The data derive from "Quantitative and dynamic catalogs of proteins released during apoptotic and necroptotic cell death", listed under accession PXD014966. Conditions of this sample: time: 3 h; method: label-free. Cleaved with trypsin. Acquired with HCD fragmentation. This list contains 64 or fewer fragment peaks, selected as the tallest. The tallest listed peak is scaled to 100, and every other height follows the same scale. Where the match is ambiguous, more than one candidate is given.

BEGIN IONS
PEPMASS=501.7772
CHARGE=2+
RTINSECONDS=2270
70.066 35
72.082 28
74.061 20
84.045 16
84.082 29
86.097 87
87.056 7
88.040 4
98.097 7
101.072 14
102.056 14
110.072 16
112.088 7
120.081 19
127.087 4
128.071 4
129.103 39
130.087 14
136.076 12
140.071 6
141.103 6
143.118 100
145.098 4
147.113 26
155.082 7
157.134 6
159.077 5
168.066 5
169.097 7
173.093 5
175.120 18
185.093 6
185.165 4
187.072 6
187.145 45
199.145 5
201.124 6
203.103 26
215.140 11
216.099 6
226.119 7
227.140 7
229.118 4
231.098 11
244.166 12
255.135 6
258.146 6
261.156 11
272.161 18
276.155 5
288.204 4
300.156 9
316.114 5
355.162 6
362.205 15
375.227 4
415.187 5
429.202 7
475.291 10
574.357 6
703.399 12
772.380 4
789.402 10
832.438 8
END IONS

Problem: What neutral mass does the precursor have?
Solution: 1001.540 Da, found by subtracting 1.00728 from the m/z and multiplying the difference by 2.

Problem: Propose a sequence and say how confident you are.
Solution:
1) (+57.02)-LEEVLTNK (prob. 90%)

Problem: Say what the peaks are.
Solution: a1 = 143.118, imm L/I = 86.097, int. LT-CO = 187.145, y1-H2O = 129.103, imm K-NH3 = 84.082, imm V = 72.082, y1 = 147.113, imm T = 74.061, a2 = 272.161, imm E-H2O = 84.045, y3 = 362.205, y1-NH3 = 130.087, imm E = 102.056, y6 = 703.399, int. LT = 215.140, y2 = 261.156, y4 = 475.291, b2 = 300.156, y7 = 832.438, imm N = 87.056, b3 = 429.202, int. EV-CO = 201.124, y5 = 574.357, int. TN = 216.099, int. EV = 229.118

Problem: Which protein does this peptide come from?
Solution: Glutathione S-transferase omega-1 (GSTO1, P78417), residues 153 to 160.

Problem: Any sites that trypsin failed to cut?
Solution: No, none.